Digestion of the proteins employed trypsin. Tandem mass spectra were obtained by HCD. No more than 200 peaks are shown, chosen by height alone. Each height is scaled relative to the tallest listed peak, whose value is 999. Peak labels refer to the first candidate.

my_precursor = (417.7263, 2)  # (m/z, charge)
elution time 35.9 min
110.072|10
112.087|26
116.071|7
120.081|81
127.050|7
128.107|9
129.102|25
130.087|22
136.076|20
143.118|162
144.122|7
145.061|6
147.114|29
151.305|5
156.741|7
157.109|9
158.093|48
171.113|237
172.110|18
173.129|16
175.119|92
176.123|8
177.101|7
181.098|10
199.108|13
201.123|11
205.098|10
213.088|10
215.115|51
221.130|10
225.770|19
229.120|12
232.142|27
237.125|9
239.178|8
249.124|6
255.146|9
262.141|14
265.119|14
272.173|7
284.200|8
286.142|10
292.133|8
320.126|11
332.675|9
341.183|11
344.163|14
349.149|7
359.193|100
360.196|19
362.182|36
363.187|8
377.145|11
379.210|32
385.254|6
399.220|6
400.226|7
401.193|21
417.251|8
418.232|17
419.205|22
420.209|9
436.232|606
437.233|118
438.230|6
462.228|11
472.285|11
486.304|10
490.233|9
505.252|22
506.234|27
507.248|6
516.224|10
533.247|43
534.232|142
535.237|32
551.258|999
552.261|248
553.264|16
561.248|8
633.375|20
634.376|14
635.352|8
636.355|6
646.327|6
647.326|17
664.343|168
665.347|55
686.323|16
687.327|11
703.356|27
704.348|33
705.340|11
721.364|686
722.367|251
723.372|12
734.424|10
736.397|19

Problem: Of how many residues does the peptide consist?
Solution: Residues: 8.

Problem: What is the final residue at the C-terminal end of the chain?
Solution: Arginine, written R.

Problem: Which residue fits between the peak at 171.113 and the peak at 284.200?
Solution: The residue matching the gap of 113.087 is leucine or isoleucine (L/I), residue mass 113.084.

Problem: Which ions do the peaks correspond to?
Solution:
mz,ion
175.119,y1 +R
232.142,y2 +G
379.210,y3 +F
436.232,y4 +G
551.258,y5 +D
664.343,y6 +L
332.675,y6^2
721.364,y7 +G
171.113,b2 +IG
284.200,b3 +L
399.220,b4 +D
157.109,y1-18
158.093,y1-17
215.115,y2-17
362.182,y3-17
533.247,y5-18
534.232,y5-17
646.327,y6-18
703.356,y7-18
143.118,a2
177.101,int(GF-28)
201.123,int(LD-28)
205.098,int(GF)
229.120,int(LD)
286.142,int(GLD)
320.126,int(DGF)
377.145,int(DGFG)
112.087,imm. R-17
120.081,imm. F
144.122,a2 isotope
176.123,y1 isotope
363.187,y3-17 isotope
437.233,y4 isotope
535.237,y5-17 isotope
552.261,y5 isotope
553.264,y5 2nd isotope
665.347,y6 isotope
722.367,y7 isotope
723.372,y7 2nd isotope

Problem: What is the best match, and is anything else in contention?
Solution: IGLDGFGR
Confidence: 99%
Lower-ranked matches: none

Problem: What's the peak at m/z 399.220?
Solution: The m/z 399.220 peak is b4, meaning the first 4 residues (IGLD), charge 1+.